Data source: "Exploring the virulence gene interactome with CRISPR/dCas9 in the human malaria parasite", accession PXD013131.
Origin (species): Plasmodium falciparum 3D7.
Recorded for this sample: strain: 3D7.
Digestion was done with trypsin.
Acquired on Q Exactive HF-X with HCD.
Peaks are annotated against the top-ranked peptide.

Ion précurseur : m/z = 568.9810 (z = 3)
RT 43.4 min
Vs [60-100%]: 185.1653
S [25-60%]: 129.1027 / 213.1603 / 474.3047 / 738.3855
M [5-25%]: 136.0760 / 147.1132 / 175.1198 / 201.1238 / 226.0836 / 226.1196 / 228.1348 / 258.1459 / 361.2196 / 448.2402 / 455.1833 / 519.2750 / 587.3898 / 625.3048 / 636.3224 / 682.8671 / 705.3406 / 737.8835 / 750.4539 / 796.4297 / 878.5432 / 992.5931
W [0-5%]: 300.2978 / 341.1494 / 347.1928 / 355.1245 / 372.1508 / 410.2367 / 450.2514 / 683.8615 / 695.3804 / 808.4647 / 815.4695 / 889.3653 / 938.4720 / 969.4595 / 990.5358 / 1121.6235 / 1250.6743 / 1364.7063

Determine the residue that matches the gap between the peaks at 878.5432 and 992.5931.
Between the peaks lies a gap of 114.0499, matching asparagine (N), for which the residue mass is 114.0429.

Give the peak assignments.
175.1198  y_1 +R
361.2196  y_3 +SV
474.3047  y_4 +L
587.3898  y_5 +I
750.4539  y_6 +Y
878.5432  y_7 +K
992.5931  y_8 +N
1121.6235  y_9 +E
1250.6743  y_10 +E
1364.7063  y_11 +N
682.8671  y_11^2
796.4297  y_13^2 +VQ
213.1603  b_2 +IV
737.8835  y_12-H2O^2
738.3855  y_12-NH3^2
938.4720  b_8-NH3
185.1653  a_2
201.1238  internal LS
228.1348  internal VQ
372.1508  internal QNE
136.0760  Imm-Y

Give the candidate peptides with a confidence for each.
1. IVQNEENKYILSVR	99%

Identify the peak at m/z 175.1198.
m/z 175.1198, ion y_1, the last residue (R), charge 1+.

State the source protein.
Plasmodium RESA N-terminal domain-containing protein (PF3D7_0731300, Q8IBE9), residues 165 to 178.